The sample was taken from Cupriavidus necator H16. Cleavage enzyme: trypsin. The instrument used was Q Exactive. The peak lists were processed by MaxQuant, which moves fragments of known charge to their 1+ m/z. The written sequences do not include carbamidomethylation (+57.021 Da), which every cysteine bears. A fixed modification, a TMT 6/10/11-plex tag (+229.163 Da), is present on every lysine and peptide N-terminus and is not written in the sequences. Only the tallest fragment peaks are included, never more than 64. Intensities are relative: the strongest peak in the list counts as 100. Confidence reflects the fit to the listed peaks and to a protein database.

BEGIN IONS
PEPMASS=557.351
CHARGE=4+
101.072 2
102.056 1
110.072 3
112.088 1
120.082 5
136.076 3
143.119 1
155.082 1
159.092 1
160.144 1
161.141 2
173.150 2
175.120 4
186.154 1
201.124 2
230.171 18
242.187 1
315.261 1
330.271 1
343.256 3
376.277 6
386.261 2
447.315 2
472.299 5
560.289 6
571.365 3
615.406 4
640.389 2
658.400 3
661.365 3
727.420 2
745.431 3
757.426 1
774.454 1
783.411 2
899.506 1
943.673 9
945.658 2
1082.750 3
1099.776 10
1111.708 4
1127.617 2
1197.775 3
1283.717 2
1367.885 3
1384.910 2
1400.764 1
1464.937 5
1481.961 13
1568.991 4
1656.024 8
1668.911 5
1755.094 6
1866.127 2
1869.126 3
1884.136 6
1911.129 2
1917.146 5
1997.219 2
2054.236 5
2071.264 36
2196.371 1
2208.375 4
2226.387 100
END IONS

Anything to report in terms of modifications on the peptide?
Modifications to report: none.

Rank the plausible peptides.
LEVSSPGLDRPLKK - very high, 99%

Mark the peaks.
[(102.06, "imm. E"), (112.09, "imm. R-NH3"), (230.17, "whole tag"), (315.26, "a1"), (343.26, "b1"), (376.28, "y1"), (472.30, "b2"), (571.37, "b3"), (640.39, "b4-H2O"), (658.40, "b4"), (727.42, "b5-H2O"), (745.43, "b5"), (899.51, "b7"), (943.67, "y4"), (1082.75, "y5-NH3"), (1099.78, "y5"), (1127.62, "b9"), (1197.78, "y6-NH3"), (1283.72, "b10"), (1367.89, "y8-NH3"), (1384.91, "y8"), (1464.94, "y9-NH3"), (1481.96, "y9"), (1568.99, "y10"), (1656.02, "y11"), (1755.09, "y12"), (1866.13, "y13-H2O"), (1884.14, "y13"), (2226.39, "p")]

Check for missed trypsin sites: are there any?
1, after K13.